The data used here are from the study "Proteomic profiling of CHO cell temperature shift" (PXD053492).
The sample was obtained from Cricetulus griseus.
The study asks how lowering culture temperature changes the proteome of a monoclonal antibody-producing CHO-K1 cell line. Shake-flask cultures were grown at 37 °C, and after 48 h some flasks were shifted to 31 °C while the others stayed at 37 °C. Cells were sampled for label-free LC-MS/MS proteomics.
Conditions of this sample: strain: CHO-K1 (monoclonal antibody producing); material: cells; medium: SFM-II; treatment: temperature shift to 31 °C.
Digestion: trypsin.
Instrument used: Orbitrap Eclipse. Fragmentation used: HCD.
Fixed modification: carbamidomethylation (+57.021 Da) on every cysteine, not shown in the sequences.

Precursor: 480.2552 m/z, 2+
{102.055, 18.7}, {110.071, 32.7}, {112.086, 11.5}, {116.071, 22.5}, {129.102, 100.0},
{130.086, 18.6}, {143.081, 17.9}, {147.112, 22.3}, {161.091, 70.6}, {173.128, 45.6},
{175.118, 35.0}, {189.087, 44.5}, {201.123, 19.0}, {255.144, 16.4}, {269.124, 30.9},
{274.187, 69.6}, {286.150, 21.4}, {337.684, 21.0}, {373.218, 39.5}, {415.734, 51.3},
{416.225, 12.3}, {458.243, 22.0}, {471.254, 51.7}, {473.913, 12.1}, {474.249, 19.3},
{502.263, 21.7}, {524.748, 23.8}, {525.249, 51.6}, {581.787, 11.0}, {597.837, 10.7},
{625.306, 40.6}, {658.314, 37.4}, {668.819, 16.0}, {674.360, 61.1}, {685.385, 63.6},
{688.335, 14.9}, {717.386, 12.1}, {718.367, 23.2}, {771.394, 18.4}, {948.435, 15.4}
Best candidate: ERPGFTPR
ID confidence: very high, 99%
Mods: none | Chemical formula: C42H66N14O12 | Error: -2.7 ppm | Explained intensity: 30% | Bond coverage: 5 of 7 | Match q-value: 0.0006
Peak annotations:
{102.055, 18.7} a1, {110.071, 32.7} none, {112.086, 11.5} Imm-R-NH3, {116.071, 22.5} none, {129.102, 100.0} none,
{130.086, 18.6} none, {143.081, 17.9} none, {147.112, 22.3} none, {161.091, 70.6} none, {173.128, 45.6} none,
{175.118, 35.0} y1, {189.087, 44.5} none, {201.123, 19.0} none, {255.144, 16.4} y2-NH3, {269.124, 30.9} b2-NH3,
{274.187, 69.6} none, {286.150, 21.4} b2, {337.684, 21.0} y6++, {373.218, 39.5} y3, {415.734, 51.3} y7++,
{416.225, 12.3} none, {458.243, 22.0} none, {471.254, 51.7} precursor-H2O++, {473.913, 12.1} none, {474.249, 19.3} none,
{502.263, 21.7} none, {524.748, 23.8} none, {525.249, 51.6} none, {581.787, 11.0} none, {597.837, 10.7} none,
{625.306, 40.6} none, {658.314, 37.4} none, {668.819, 16.0} none, {674.360, 61.1} y6, {685.385, 63.6} none,
{688.335, 14.9} b6, {717.386, 12.1} none, {718.367, 23.2} none, {771.394, 18.4} none, {948.435, 15.4} none